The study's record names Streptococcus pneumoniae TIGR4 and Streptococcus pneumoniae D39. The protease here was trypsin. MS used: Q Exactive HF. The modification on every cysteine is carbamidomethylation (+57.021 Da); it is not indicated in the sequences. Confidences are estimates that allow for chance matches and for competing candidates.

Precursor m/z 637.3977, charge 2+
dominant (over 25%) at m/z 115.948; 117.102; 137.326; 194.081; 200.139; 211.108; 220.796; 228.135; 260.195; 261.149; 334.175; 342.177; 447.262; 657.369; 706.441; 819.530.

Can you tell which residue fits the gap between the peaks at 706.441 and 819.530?
Subtraction gives 113.089, which matches the residue mass of leucine or isoleucine (L/I) (113.084).

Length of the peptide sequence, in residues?
It contains 11 residues.

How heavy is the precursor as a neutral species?
1272.781 Da [(m/z − 1.00728) × 2].

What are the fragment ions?
y2 +LK (260.195), y6 (706.441), y7 +L (819.530), b2 +VQ (228.135), b3 +N (342.177), b2-NH3 (211.108), a2 (200.139), internal AYV (334.175)

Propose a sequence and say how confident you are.
VQNLLAYVILK
Est. probability: 0.99

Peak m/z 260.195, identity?
The peak at m/z 260.195 is the ion y2, which here means the last 2 residues (LK), charge 1+.

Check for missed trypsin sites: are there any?
No, none.

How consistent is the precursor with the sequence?
The calculated m/z is 637.3976, so the error is +0.2 ppm.